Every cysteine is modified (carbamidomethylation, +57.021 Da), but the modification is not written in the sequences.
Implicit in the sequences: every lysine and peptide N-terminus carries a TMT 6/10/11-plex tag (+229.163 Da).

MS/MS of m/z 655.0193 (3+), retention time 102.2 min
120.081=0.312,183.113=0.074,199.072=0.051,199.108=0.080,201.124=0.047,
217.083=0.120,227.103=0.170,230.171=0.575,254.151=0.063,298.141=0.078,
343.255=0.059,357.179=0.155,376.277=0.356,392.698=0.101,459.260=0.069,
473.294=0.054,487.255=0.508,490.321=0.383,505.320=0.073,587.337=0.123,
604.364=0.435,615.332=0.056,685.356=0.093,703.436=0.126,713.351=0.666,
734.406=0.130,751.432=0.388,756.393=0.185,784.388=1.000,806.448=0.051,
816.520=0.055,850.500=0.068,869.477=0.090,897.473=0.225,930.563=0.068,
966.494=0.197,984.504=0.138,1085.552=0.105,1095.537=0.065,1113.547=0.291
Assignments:
376.277  y1
490.321  y2
604.364  y3
751.432  y4
850.500  y5
487.255  b2
713.351  b4
784.388  b5
897.473  b6
984.504  b7
1113.547  b8
473.294  y2-NH3
587.337  y3-NH3
734.406  y4-NH3
966.494  b7-H2O
1095.537  b8-H2O
459.260  a2
685.356  a4
756.393  a5
869.477  a6
1085.552  a8
183.113  internal-IS-H2O
199.072  internal-SE-H2O
199.108  internal-PE-CO
201.124  internal-IS
217.083  internal-SE
227.103  internal-PE
298.141  internal-PEA
120.081  Imm-F
230.171  whole tag
Call: PCPEAISEVFNNK
ID confidence: 0.99
Other possibilities: none found
Formula: C81[13C]8H141N19[15N]2O26S; Calculated monoisotopic mass: 1962.0286 Da; Precursor mass error: +3.8 ppm; Share of listed intensity explained: 90%; Bond coverage: 10 of 12; Protein: CD9 antigen (Cd9, P40240); Protein positions: 178-190

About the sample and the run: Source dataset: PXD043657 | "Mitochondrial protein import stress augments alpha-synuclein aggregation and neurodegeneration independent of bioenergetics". organism=Mus musculus. Experimental condition: material: spinal cord, Triton X-100 insoluble fraction; extract: 0.5% Triton X-100 insoluble fraction. Proteins were digested with trypsin. Spectrometer: Orbitrap Fusion Lumos.